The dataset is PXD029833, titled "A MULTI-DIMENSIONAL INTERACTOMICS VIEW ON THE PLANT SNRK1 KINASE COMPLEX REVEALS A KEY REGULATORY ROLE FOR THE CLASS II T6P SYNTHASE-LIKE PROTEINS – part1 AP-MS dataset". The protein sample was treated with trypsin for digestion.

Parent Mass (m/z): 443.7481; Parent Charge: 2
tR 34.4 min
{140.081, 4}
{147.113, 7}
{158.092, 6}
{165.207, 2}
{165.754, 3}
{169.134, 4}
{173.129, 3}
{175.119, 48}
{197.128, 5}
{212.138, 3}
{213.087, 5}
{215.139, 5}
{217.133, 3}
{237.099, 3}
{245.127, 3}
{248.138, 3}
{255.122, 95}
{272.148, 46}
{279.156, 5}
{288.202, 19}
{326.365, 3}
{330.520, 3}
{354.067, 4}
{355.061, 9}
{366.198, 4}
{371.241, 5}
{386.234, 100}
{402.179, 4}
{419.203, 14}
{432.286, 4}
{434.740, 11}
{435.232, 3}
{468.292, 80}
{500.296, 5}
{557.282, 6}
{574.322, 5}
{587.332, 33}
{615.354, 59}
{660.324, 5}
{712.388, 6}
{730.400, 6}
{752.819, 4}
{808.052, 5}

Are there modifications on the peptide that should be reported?
None.

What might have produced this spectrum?
DRFPVPR, probability 0.95

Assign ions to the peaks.
158.092 y1-NH3; 169.134 internal-PV-CO; 175.119 y1; 197.128 internal-PV; 217.133 internal-FP-CO; 245.127 internal-FP; 371.241 y3; 386.234 y6++; 402.179 b3-NH3; 419.203 b3; 434.740 precursor-H2O++; 435.232 precursor-NH3++; 468.292 y4; 500.296 internal-RFPV; 615.354 y5

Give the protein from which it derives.
Protein transport protein SEC23 B (SEC23B, Q8H0S3), residues 719 to 725; the same sequence is also encoded elsewhere (other genes: 1).

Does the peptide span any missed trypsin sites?
1, on the C-terminal side of R2.

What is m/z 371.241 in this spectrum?
mz=371.241; ion=y3; description=the last 3 residues (VPR), charge 1+

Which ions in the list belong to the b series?
b3.